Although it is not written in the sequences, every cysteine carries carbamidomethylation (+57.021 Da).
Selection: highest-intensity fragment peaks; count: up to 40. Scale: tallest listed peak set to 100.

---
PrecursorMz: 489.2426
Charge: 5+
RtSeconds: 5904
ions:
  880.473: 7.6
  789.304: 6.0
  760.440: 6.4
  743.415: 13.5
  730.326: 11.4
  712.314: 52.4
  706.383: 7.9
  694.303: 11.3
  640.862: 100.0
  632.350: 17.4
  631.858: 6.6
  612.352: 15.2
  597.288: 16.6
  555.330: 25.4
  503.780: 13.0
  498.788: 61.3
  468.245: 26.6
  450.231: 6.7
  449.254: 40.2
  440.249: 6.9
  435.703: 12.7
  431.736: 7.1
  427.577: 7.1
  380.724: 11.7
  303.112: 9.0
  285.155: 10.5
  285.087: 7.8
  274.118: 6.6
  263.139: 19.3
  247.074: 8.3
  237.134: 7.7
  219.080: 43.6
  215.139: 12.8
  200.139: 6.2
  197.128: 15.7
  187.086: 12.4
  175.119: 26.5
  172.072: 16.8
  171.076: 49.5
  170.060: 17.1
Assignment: ELKDEDWDMGNIVHTLTNRR (90%)
Mods: none
Formula: C103H164N32O35S
Matched intensity: 75%
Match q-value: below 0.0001
From protein: 1,4-alpha-glucan branching enzyme (gbe1b, A0A8C4IFP1)
Taxon: Dicentrarchus labrax
Neutral mass: 2441.177 Da
Order not fixed by the main ion series: E1-D6, W7-D8, T15-R19
Annotation:
175.119	y1
760.440	y6
380.724	y6^2
449.254	y7^2
498.788	y8^2
555.330	y9^2
612.352	y10^2
640.862	y11^2
427.577	y11^3
706.383	y12^2
730.326	b6
743.415	y6-17
880.473	y7-17
440.249	y7-18^2
631.858	y11-18^2
632.350	y11-17^2
468.245	b4-18
597.288	b5-18
712.314	b6-18
215.139	a2
172.072	int(GN)
219.080	int(DM-28)
237.134	int(VH)
247.074	int(DM)
285.155	int(GNI)
303.112	int(MGN)

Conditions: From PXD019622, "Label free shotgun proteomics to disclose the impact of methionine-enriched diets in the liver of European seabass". Organism of origin: Dicentrarchus labrax. Conditions of this sample: material: liver; time: 85 days of feeding. The protein sample was treated with trypsin for digestion. The instrument used was Q Exactive.